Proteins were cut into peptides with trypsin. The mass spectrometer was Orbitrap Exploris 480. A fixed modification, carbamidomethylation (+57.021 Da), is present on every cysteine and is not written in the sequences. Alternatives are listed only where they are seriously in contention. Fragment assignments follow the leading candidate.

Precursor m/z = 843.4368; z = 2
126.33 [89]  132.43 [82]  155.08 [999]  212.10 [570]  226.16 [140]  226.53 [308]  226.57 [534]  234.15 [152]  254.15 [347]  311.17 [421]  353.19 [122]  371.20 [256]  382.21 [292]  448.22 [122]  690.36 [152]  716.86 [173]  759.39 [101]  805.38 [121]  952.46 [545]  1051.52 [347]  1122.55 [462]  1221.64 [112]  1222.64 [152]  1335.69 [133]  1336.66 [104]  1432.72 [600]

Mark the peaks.
155.08 → b2
212.10 → PN internal
226.16 → a3
234.15 → y2
254.15 → b3
311.17 → VPN internal
353.19 → y3-H2O
371.20 → y3
382.21 → PNVA internal
448.22 → b5-NH3
690.36 → y6
716.86 → y13^2
805.38 → y7
952.46 → y8
1051.52 → y9
1122.55 → y10
1221.64 → y11
1222.64 → y11+i
1335.69 → y12
1432.72 → y13

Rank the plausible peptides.
PGVPNVAVFDTAFHSK
How sure: confident

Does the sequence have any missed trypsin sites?
Zero.